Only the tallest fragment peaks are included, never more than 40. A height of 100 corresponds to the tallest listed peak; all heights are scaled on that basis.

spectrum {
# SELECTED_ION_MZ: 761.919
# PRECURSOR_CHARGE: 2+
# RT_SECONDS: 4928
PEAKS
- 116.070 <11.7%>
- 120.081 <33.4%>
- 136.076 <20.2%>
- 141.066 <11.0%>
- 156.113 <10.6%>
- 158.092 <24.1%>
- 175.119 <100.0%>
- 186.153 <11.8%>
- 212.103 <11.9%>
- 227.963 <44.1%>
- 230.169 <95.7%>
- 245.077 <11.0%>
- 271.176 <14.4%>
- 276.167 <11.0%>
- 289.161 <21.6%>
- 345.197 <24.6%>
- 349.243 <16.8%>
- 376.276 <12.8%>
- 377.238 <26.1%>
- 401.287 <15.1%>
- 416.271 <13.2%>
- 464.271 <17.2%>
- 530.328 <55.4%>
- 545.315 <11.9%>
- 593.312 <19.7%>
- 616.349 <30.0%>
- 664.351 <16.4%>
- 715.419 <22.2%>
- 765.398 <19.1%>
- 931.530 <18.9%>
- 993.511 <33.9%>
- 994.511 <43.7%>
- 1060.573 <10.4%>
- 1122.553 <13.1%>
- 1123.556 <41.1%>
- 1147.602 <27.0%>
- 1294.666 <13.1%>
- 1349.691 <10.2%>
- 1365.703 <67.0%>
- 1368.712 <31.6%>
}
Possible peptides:
* [TMT6plex]-FSEATLDEIIR (0.99)
Mods: a TMT 6/10/11-plex tag on the N-terminus
Elemental formula: C65[13C]4H112N15[15N]O22
Monoisotopic mass: 1521.8242 Da
Bond coverage: 8 of 10
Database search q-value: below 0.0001
From protein: LD10016p (Dmel\CG2004, Q9W3C3)
Protein's organism: Drosophila melanogaster
Peak labels:
120.081: Imm-F
158.092: y1-NH3
175.119: y1
230.169: cleaved tag
271.176: y2-NH3
349.243: a1
377.238: b1
401.287: y3
464.271: b2
530.328: y4
593.312: b3
664.351: b4
765.398: b5
993.511: b7
1122.553: b8

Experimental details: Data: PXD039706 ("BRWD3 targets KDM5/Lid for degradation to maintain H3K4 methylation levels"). This one is from Drosophila melanogaster. Experimental condition: material: embryos; time: 18-24 h after egg laying; extract: anti-HA immunoprecipitation; mixed conditions: BRWD3-HA IP and Oregon-R control IP, 3 replicates each. The peptides result from digestion with trypsin. Run on Orbitrap Fusion, fragmented with HCD.